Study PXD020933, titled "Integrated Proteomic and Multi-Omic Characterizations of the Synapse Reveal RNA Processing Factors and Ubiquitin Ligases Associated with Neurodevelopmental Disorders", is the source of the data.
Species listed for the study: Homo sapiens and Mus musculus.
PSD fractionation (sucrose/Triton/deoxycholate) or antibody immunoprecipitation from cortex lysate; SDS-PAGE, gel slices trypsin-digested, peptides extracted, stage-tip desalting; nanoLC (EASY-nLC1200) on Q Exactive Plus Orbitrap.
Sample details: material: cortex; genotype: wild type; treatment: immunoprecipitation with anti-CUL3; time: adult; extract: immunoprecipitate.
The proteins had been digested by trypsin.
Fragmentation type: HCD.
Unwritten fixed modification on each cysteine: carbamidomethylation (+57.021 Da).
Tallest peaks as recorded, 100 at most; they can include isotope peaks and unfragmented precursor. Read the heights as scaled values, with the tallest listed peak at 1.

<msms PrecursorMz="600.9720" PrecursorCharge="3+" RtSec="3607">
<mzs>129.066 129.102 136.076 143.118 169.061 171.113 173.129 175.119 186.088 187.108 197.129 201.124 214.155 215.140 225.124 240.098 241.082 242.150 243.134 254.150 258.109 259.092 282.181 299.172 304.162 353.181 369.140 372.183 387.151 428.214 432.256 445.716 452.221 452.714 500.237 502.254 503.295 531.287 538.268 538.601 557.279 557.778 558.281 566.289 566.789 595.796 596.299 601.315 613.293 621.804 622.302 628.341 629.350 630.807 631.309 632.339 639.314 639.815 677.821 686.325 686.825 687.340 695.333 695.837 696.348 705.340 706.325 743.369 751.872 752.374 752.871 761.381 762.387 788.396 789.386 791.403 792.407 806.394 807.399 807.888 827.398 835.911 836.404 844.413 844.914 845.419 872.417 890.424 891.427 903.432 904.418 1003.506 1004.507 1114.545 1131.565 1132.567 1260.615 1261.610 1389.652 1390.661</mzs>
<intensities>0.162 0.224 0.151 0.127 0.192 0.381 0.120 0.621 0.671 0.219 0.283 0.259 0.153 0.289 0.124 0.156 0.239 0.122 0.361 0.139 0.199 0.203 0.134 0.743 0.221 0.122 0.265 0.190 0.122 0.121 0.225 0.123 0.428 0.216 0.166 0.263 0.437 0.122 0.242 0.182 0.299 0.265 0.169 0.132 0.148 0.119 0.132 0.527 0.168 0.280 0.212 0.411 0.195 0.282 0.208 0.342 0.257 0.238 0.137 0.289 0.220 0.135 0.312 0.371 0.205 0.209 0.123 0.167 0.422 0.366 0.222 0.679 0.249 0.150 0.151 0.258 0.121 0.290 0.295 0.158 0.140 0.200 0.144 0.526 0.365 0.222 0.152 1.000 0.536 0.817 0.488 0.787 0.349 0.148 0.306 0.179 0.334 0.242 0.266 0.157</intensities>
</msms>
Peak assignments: 175.119 (y1); 304.162 (y2); 432.256 (y3); 503.295 (y4); 632.339 (y5); 761.381 (y6); 890.424 (y7); 445.716 (y7 2+); 1003.506 (y8); 502.254 (y8 2+); 1131.565 (y9); 566.289 (y9 2+); 1260.615 (y10); 630.807 (y10 2+); 1389.652 (y11); 695.333 (y11 2+); 751.872 (y12 2+); 844.413 (y14 2+); 171.113 (b2); 299.172 (b3); 743.369 (y6-H2O); 872.417 (y7-H2O); 1114.545 (y9-NH3); 557.279 (y9-H2O 2+); 621.804 (y10-H2O 2+); 686.325 (y11-H2O 2+); 143.118 (a2); 186.088 (GQ internal); 214.155 (QL-CO internal); 215.140 (LE-CO internal); 225.124 (LE-H2O internal); 240.098 (EQ-H2O internal); 241.082 (EE-H2O internal); 242.150 (QL internal); 243.134 (LE internal); 258.109 (EQ internal); 259.092 (EE internal); 369.140 (EEQ-H2O internal); 387.151 (EEQ internal); 428.214 (GQLE internal); 500.237 (QLEE internal); 557.778 (y9-H2O 2+ isotope); 558.281 (y9-H2O 2+ 2nd isotope); 566.789 (y9 2+ isotope); 622.302 (y10-H2O 2+ isotope); 631.309 (y10 2+ isotope); 686.825 (y11-H2O 2+ isotope); 695.837 (y11 2+ isotope); 752.374 (y12 2+ isotope); 752.871 (y12 2+ 2nd isotope); 762.387 (y6 isotope); 844.914 (y14 2+ isotope); 845.419 (y14 2+ 2nd isotope); 891.427 (y7 isotope); 1004.507 (y8 isotope); 1132.567 (y9 isotope); 1261.610 (y10 isotope); 1390.661 (y11 isotope)
ID: IGQLEEQLEQ(+0.98)EAKER
Est. probability: 99%
Next best: none in contention
Modified residues: deamidation on Q10 | Chemical formula: C75H125N21O30 | Monoisotopic mass: 1799.8901 Da | Explained intensity: 65% | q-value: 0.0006